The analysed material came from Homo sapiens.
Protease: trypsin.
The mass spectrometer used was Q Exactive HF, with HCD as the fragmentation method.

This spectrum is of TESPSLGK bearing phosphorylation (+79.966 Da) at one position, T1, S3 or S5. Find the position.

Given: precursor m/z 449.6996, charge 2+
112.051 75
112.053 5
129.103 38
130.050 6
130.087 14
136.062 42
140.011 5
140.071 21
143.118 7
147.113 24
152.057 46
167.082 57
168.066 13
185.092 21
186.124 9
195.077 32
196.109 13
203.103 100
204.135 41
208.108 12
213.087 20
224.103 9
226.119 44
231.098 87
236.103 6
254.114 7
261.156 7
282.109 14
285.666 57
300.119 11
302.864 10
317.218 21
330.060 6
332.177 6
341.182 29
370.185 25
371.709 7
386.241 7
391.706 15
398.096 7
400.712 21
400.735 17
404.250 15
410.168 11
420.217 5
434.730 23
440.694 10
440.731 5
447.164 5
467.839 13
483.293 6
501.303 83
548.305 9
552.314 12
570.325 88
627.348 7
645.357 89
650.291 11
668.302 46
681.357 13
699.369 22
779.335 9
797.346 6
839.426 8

Position of the modification: S3. Written out: TES[Phospho]PSLGK. When tested against b2 at 231.098, y6 at 668.302 and y7 at 797.346, the placement at S3 holds and the placement at T1 does not. When tested against b3 at 398.096, y4 at 404.250 and y5 at 501.303, the placement at S3 holds and the placement at S5 does not.

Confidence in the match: 0.99
Labelled peaks: 129.103 -> y1-H2O; 130.087 -> y1-NH3; 147.113 -> y1; 167.082 -> internal PS-H2O; 185.092 -> internal PS; 186.124 -> y2-H2O; 203.103 -> a2; 204.135 -> y2; 213.087 -> b2-H2O; 231.098 -> b2; 285.666 -> y6-H3PO4++; 300.119 -> b3-H3PO4; 317.218 -> y3; 386.241 -> y4-H2O; 398.096 -> b3; 400.712 -> precursor-H3PO4++; 404.250 -> y4; 440.694 -> precursor-H2O++; 483.293 -> y5-H2O; 501.303 -> y5; 570.325 -> y6-H3PO4; 650.291 -> y6-H2O; 668.302 -> y6; 699.369 -> y7-H3PO4; 779.335 -> y7-H2O; 797.346 -> y7